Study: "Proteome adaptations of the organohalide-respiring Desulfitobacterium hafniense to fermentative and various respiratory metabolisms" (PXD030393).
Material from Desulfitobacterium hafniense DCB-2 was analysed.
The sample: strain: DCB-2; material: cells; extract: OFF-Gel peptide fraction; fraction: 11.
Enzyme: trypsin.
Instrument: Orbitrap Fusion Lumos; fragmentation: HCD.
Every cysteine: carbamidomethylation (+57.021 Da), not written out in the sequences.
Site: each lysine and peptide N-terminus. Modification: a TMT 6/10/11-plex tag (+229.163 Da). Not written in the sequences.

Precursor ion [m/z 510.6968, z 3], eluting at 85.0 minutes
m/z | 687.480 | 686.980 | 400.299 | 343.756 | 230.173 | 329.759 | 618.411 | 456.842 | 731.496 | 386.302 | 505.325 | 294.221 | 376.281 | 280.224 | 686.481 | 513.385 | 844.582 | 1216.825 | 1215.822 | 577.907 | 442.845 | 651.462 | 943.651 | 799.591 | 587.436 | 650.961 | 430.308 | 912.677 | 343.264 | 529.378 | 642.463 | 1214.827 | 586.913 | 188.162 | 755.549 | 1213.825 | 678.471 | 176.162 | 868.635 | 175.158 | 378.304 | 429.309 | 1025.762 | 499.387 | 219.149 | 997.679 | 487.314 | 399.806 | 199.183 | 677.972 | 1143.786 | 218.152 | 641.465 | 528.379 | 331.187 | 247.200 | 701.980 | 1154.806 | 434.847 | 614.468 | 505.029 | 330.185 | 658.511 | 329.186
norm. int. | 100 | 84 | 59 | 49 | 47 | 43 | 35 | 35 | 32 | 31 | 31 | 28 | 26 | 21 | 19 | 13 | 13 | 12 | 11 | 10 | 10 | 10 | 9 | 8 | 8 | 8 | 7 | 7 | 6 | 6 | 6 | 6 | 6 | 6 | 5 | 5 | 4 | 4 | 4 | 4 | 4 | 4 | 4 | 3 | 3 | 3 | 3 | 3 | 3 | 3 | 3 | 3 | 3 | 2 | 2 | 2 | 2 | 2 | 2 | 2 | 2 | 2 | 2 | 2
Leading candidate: KVILLEK (0.60) / KVLLIEK (0.40)
I/L variants: identical fragment masses.
Neutral mass: 1529.069 Da
Matched peaks, taking the likeliest candidate: whole tag = 230.17; b1 2+ = 294.22; b2 2+ = 343.76; y1 = 376.28; b3 2+ = 400.30; b4 2+ = 456.84; y2-H2O = 487.31; y2 = 505.33; b5 2+ = 513.39; b6 2+ = 577.91; b1 = 587.44; y3 = 618.41; a2 = 658.51; y4 = 731.50; b3 = 799.59; y5 = 844.58; b4 = 912.68; y6 = 943.65; b5 = 1025.76; b6 = 1154.81